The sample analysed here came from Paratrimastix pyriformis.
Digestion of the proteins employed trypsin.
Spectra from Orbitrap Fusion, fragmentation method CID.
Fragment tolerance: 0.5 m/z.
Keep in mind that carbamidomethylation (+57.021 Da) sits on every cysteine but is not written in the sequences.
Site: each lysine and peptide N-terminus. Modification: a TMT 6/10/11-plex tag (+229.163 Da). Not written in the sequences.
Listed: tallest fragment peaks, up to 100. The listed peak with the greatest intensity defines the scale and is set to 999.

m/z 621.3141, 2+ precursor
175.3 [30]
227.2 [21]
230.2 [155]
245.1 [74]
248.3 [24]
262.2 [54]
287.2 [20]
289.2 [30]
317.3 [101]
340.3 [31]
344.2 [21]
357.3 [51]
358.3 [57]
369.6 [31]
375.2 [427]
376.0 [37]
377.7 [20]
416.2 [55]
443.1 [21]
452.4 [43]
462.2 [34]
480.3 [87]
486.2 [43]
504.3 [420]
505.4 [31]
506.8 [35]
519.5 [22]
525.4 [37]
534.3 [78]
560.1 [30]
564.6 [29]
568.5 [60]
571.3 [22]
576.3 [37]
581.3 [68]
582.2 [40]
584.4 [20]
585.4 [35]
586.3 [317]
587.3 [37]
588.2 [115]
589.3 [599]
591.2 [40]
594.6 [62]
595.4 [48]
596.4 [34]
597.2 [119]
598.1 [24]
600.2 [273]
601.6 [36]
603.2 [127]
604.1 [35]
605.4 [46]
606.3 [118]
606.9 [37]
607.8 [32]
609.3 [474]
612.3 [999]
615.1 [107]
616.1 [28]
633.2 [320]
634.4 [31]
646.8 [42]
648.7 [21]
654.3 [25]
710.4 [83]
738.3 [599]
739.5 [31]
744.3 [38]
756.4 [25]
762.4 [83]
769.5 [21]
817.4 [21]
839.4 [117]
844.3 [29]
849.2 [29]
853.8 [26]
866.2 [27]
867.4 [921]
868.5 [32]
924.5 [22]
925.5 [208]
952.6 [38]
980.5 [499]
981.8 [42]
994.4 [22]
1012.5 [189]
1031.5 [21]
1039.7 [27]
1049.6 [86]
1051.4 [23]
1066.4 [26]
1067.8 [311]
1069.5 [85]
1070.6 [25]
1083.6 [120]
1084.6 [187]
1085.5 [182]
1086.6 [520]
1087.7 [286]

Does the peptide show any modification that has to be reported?
No, none.

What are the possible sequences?
1. SYEEELSR [secure]

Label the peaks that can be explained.
262.2 = y2 +SR, 375.2 = y3 +L, 504.3 = y4 +E, 633.2 = y5 +E, 762.4 = y6 +E, 925.5 = y7 +Y, 480.3 = b2 +SY, 609.3 = b3 +E, 738.3 = b4 +E, 867.4 = b5 +E, 980.5 = b6 +L, 245.1 = y2-NH3, 462.2 = b2-H2O, 591.2 = b3-H2O, 1049.6 = b7-H2O, 289.2 = a1, 452.4 = a2, 581.3 = a3, 839.4 = a5, 317.3 = b1 or y5(2+), 612.3 = precursor-H2O(2+), 505.4 = y4 13C, 634.4 = y5 13C, 739.5 = b4 13C, 868.5 = b5 13C

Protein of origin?
Coatomer subunit delta (PAPYR_2526, A0ABQ8UPJ9), residues 138 to 145.

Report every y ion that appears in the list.
y2, y3, y4, y5, y6 and y7.

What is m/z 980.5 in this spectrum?
That's b6 at m/z 980.5, in other words the first 6 residues (SYEEEL), charge 1+.

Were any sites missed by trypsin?
Zero.